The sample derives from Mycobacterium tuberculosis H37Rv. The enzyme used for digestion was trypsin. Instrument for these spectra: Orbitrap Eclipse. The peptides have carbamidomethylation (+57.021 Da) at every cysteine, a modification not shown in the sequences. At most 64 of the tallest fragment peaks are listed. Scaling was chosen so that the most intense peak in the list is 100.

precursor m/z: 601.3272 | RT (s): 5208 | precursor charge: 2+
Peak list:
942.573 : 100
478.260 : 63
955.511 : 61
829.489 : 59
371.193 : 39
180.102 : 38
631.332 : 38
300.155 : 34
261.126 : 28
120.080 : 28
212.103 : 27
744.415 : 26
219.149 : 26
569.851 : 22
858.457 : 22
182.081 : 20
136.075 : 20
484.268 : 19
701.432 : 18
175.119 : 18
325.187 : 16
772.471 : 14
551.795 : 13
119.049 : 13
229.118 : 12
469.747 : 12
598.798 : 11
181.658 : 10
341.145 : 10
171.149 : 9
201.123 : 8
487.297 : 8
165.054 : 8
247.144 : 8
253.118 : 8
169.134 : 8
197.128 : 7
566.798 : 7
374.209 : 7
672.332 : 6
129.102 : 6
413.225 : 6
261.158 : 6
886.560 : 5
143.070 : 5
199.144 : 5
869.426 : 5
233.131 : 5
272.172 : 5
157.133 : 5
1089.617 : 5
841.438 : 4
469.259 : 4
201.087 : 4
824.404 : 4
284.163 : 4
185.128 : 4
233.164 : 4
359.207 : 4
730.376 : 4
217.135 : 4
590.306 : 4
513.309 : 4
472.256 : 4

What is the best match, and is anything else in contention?
VFPNLFATHR, 0.99

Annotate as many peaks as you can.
{"478.260": "y8^2+", "955.511": "y8", "631.332": "y5", "120.080": "imm F", "744.415": "y6", "219.149": "a2", "858.457": "y7", "484.268": "y4", "175.119": "y1", "325.187": "int(PNL)", "551.795": "y9^2+", "469.747": "y8-NH3^2+", "247.144": "b2", "413.225": "y3", "841.438": "y7-NH3", "469.259": "y8-H2O^2+", "472.256": "int(FPNL)"}
Likely also present: IM[Oxidation]LGATIAQLR (2+, m/z 601.85): b2 261.126, b3 374.209, y4 487.297, y6 701.432, y7 772.471, y8 829.489, y9 942.573